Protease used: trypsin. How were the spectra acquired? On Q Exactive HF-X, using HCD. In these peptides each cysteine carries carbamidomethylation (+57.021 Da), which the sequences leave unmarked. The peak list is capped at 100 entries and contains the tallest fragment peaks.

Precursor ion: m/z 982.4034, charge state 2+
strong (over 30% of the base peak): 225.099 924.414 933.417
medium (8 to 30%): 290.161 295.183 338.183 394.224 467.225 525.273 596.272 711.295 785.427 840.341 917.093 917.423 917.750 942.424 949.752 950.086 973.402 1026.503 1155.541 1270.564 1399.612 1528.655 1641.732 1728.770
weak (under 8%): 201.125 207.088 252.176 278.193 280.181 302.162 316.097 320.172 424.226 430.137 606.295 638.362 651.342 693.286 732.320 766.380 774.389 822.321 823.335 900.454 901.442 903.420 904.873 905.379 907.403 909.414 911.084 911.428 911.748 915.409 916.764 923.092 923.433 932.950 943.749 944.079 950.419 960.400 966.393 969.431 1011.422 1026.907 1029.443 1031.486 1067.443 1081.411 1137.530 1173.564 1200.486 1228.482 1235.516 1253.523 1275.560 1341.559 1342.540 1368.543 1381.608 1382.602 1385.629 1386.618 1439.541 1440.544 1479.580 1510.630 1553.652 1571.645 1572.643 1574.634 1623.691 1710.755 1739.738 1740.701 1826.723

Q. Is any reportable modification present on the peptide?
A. Affirmative: phosphorylation on S9 and a heavy SILAC label on R16.

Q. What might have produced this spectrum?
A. HSLEEDEGS[Phospho]DFITENR[Label:13C(6)]
Estimated confidence: high

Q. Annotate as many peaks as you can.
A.
  933.417 p-H3PO4^2
  225.099 b2
  525.273 y4
  1641.732 y14-H3PO4
  785.427 y6
  711.295 b6
  1026.503 y9-H3PO4
  1155.541 y10-H3PO4
  295.183 y2
  1399.612 y12-H3PO4
  1528.655 y13-H3PO4
  1728.770 y15-H3PO4
  1270.564 y11-H3PO4
  467.225 b4
  338.183 b3
  840.341 b7
  596.272 b5
  973.402 p-H2O^2
  1081.411 b10-H3PO4
  900.454 y7
  1341.559 b12-H3PO4
  424.226 y3
  693.286 b6-H2O
  905.379 y15-H2O^2 13C
  1253.523 y10
  638.362 y5
  1235.516 y10-H2O
  207.088 b2-H2O
  822.321 b7-H2O
  1368.543 y11
  1228.482 b11-H3PO4
  1572.643 b14-H3PO4 13C
  320.172 b3-H2O
  904.873 y15-H2O^2
  1440.544 b12 13C
  1479.580 y12-H2O
  1067.443 y8
  201.125 int SL
  1439.541 b12
  1571.645 b14-H3PO4

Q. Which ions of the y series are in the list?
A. y2, y3, y4, y5, y6, y7, y8, y10 and y11.

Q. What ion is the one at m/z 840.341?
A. That peak, m/z 840.341, is b7: the first 7 residues (HSLEEDE), charge 1+.

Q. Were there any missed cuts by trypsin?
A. Zero missed sites.